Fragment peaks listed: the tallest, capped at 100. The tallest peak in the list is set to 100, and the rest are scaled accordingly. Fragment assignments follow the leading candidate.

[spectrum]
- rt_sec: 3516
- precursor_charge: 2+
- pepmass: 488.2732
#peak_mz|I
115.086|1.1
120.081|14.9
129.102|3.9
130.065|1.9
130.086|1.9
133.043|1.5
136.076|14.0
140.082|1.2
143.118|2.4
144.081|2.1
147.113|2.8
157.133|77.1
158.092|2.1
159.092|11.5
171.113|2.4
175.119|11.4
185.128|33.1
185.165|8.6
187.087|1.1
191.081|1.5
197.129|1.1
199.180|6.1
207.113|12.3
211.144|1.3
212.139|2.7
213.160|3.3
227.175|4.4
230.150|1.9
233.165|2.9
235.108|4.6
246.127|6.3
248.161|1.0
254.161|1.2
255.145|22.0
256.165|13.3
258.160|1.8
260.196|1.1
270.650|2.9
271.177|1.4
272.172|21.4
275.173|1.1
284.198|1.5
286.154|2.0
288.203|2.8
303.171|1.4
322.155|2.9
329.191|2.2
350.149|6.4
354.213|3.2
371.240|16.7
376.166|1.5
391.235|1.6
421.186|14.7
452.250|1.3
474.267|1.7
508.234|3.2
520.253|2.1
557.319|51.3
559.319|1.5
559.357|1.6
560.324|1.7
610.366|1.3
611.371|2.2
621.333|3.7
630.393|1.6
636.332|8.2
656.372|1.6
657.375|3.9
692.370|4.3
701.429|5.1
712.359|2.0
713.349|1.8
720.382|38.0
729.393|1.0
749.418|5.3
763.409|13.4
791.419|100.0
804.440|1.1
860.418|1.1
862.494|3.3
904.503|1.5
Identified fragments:
* 175.119 = y1 +R
* 272.172 = y2 +P
* 371.240 = y3 +V
* 557.319 = y4 +W
* 720.382 = y5 +Y
* 791.419 = y6 +A
* 904.503 = y7 +I
* 185.128 = b2 +AI
* 256.165 = b3 +A
* 158.092 = y1-NH3
* 254.161 = y2-H2O
* 255.145 = y2-NH3
* 354.213 = y3-NH3
* 270.650 = y4-NH3 2+
* 157.133 = a2
* 197.129 = int. VP
* 207.113 = int. AY-CO
* 235.108 = int. AY
* 258.160 = int. WV-CO
* 286.154 = int. WV
* 322.155 = int. YW-CO
* 350.149 = int. YW
* 421.186 = int. AYW
* 520.253 = int. AYWV
* 136.076 = Imm-Y
* 159.092 = Imm-W
Proposed sequence: AIAYWVPR
Estimated confidence: 99%
Modifications: none; Chemical formula: C48H70N12O10; Calculated mass: 974.5338 Da; Mass error: -2.0 ppm; Order not shown by the fragments: none
Likely also present: LVAAFGELR [z=2] - b2 213.160, b3 284.198, y2 288.203, y4 474.267, b6 559.319, y5 621.333, y6 692.370, y7 763.409

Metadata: Species sampled: Homo sapiens. Sample conditions: clinical group: histologically normal; time: adult; material: B cells; extract: basic reversed-phase peptide fractionation; method: basic reversed-phase fractionation, LTQ Orbitrap Elite; fraction: 24. Fragmented using HCD.